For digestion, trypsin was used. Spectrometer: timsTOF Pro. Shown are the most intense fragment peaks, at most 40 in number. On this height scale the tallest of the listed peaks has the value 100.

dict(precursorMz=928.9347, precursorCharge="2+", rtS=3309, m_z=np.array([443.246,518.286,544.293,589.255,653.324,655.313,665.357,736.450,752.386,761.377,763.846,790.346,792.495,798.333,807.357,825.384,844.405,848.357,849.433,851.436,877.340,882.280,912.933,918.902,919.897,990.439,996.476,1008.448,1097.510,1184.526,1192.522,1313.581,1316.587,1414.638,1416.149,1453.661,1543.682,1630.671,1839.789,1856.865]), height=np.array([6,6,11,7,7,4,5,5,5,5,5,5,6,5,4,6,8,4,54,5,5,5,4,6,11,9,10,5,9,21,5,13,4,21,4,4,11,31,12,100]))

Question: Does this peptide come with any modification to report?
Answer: Yep: oxidation on M9.

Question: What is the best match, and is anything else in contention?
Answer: LISETESTM(ox)PSFEELK (99%)

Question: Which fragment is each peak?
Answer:
m/z 849.433: y7
m/z 1414.638: y12
m/z 1313.581: y11
m/z 544.293: b5
m/z 1543.682: y13
m/z 996.476: y8
m/z 1097.510: y9
m/z 990.439: b9-H2O
m/z 443.246: b4
m/z 518.286: y4
m/z 665.357: y5
m/z 763.846: y13-NH3^2
m/z 752.386: y6
m/z 1192.522: b11
m/z 1008.448: b9
m/z 807.357: y14-NH3^2